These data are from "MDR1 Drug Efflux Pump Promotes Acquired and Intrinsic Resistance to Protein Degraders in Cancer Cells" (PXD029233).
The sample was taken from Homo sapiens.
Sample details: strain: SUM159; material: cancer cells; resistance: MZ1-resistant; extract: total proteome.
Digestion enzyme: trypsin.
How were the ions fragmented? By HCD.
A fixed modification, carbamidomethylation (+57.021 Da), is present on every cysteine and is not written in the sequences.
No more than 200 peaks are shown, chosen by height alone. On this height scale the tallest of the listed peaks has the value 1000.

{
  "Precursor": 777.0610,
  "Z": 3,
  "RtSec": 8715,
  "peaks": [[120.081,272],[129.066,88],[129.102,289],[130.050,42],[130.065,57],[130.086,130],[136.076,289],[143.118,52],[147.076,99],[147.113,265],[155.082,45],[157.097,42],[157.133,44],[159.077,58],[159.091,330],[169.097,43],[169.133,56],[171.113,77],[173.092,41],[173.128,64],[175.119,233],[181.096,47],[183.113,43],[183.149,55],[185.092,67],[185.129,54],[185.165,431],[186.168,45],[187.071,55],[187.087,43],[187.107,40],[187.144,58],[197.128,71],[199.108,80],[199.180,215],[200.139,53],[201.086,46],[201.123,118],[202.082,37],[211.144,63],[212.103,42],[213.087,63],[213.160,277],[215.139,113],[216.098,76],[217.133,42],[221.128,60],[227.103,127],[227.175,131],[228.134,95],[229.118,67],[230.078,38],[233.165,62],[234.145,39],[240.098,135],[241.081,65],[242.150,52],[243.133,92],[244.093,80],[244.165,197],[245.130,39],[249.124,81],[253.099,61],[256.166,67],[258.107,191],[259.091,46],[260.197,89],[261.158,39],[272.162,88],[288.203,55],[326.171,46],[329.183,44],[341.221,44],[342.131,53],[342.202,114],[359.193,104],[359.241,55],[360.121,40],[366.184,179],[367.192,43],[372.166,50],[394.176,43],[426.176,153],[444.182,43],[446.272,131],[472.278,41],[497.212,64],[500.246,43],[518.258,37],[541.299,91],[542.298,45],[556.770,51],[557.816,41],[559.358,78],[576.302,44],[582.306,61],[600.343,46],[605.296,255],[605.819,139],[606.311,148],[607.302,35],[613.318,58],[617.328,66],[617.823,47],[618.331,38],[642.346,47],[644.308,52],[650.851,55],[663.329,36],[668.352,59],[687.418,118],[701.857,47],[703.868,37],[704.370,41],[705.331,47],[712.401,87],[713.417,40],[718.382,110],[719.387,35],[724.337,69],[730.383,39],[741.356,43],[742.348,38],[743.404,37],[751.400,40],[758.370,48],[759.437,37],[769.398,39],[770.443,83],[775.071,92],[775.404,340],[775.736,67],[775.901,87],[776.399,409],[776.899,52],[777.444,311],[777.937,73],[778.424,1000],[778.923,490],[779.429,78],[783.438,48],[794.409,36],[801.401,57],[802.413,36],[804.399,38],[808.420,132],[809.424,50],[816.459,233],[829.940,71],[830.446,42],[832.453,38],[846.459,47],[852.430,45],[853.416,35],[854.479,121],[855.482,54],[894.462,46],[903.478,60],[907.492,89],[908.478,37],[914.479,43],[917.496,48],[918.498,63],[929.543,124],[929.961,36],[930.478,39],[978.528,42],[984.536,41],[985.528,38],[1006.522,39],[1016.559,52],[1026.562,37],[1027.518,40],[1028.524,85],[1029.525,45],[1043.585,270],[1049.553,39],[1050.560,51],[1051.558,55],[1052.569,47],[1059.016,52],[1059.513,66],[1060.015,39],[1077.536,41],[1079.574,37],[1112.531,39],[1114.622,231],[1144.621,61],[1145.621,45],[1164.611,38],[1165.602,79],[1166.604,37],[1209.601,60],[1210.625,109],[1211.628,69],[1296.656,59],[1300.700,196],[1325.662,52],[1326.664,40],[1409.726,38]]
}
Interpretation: VLEEAEAQHLYQSILPDM(+15.99)VK (confidence 0.90)
PTMs: oxidation on M18 | Bond coverage: 11 of 19 | Source protein: Poly(ADP-ribose) glycohydrolase (PARG, Q86W56) | Residues: 580-599 | Observed mass: 2328.161 Da
Fragment annotation: a2 at 185.17; y1-H2O at 129.10; imm. Y at 136.08; b2 at 213.16; y1 at 147.11; y5 at 605.30; y1-NH3 at 130.09; b3 at 342.20; y6 at 718.38; y5-CH4SO at 541.30; y14++ at 829.94; y18++ 13C at 1059.51; y8 at 918.50; y18++ at 1059.02; y15++ at 894.46; y5-CH4SO 13C at 542.30; y10-CH4SO at 1145.62; a2 13C at 186.17; b13-NH3++ at 741.36; y14++ 13C at 830.45; y12++ at 730.38; y18++ 13C2 at 1060.02; y17+++ at 663.33; y13++ at 794.41; y16++ at 929.96; y6 13C at 719.39